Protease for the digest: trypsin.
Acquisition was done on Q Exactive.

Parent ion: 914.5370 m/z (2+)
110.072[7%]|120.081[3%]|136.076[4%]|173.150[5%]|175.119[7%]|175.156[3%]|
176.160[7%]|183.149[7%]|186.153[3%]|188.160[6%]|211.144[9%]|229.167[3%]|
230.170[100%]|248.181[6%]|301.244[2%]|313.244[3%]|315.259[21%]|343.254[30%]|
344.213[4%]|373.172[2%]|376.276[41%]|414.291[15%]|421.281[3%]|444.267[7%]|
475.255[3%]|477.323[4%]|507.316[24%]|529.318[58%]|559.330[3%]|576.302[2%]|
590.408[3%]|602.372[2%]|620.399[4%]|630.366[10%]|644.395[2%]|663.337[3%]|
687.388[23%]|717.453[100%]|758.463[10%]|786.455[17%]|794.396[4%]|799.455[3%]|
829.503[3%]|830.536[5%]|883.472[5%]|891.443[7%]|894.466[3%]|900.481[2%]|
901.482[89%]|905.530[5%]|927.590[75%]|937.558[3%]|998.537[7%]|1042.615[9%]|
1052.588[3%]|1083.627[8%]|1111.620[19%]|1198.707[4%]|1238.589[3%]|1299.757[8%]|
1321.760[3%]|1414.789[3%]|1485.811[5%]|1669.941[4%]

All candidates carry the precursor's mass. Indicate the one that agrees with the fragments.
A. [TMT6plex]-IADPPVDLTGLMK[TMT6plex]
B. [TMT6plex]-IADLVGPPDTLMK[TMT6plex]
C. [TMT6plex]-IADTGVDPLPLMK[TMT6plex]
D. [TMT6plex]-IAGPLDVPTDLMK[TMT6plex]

The answer is C. A count of matched b and y ions gives 10 for A, 10 for B, 21 for C and 8 for D.

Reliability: firm
Annotated peaks:
* 376.276 = y1
* 507.316 = y2
* 620.399 = y3
* 717.453 = y4
* 830.536 = y5
* 927.590 = y6
* 1042.615 = y7
* 1198.707 = y9
* 1299.757 = y10
* 1414.789 = y11
* 1485.811 = y12
* 343.254 = b1
* 414.291 = b2
* 529.318 = b3
* 630.366 = b4
* 687.388 = b5
* 786.455 = b6
* 901.482 = b7
* 998.537 = b8
* 1111.620 = b9
* 1321.760 = b11
* 883.472 = b7-H2O
* 315.259 = a1
* 602.372 = a4
* 758.463 = a6
* 1083.627 = a9
* 905.530 = p-H2O++
* 183.149 = internal-PL-CO
* 211.144 = internal-PL
* 373.172 = internal-DTGV
* 421.281 = internal-PLPL
* 230.170 = cleaved tag